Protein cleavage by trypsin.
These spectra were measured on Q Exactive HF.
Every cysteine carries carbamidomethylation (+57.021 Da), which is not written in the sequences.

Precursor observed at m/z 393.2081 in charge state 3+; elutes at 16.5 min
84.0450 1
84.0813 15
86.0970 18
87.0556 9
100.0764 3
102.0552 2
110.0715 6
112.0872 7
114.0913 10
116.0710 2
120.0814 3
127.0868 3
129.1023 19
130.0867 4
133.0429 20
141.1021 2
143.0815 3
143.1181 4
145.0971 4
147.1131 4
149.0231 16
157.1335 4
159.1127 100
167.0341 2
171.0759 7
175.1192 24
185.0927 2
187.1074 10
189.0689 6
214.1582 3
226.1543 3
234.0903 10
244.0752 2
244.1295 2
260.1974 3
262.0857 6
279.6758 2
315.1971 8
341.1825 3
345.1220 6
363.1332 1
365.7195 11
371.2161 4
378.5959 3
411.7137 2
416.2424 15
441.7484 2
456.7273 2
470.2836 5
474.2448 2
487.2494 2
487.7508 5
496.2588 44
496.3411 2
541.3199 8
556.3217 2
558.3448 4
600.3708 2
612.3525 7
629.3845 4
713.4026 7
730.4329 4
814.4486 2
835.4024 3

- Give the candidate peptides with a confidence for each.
  SVCTTAAVGRR
Confidence in the match: secure, 99%
Lower-ranked matches: none close

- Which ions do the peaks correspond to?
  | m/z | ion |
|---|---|
| 112.09 | R-NH3 immonium |
| 133.04 | C(cam) immonium |
| 143.08 | internal AA |
| 159.11 | a2 |
| 175.12 | y1 |
| 187.11 | b2 |
| 234.09 | internal CT-CO |
| 244.08 | internal CT-H2O |
| 244.13 | internal TAA |
| 262.09 | internal CT |
| 279.68 | y5(2+) |
| 315.20 | y6(2+) |
| 345.12 | internal CTT-H2O |
| 363.13 | internal CTT |
| 365.72 | y7(2+) |
| 371.22 | y3-NH3 |
| 416.24 | y8(2+) |
| 470.28 | y4-NH3 |
| 487.25 | y9-H2O(2+) |
| 487.75 | y9-NH3(2+) |
| 496.26 | y9(2+) |
| 541.32 | y5-NH3 |
| 558.34 | y5 |
| 612.35 | y6-NH3 |
| 629.38 | y6 |
| 713.40 | y7-NH3 |
| 730.43 | y7 |
| 814.45 | y8-NH3 |

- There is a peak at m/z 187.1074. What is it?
  The ion b2 accounts for m/z 187.1074: the first 2 residues (SV), charge 1+.